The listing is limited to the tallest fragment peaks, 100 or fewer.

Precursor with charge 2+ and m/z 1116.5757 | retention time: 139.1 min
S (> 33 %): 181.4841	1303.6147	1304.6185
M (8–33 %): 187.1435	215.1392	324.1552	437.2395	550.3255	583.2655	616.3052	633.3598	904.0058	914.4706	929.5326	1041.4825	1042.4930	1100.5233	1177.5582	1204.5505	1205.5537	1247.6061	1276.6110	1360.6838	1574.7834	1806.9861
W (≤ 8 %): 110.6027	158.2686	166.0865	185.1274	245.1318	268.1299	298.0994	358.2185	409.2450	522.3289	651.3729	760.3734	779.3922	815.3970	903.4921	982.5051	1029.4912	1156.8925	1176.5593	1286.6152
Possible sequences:
1. VSVHC(cam)PVFDYVPPELITLF, high, 90%
Formula: C107H158N22O28S
Precursor mass error: +1.4 ppm
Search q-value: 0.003
Protein's organism: Homo sapiens
Observed mass: 2231.137 Da
Fragment ions: 166.0865 y1 | 583.2655 b5 | 779.3922 b7 | 929.5326 y8 | 1041.4825 b9 | 1042.4930 b9 M+1 | 1176.5593 a10 | 1177.5582 a10 M+1 | 1204.5505 b10 | 1303.6147 b11

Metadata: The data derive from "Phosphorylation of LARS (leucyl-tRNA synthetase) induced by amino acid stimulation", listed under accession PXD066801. Material from Homo sapiens was analysed. Sample details: strain: HEK293T; material: cells; genotype: overexpression of FLAG-tagged LARS; extract: anti-FLAG affinity purification, in-gel digest of LARS band. Digestion was done with trypsin. Acquired on Orbitrap Eclipse.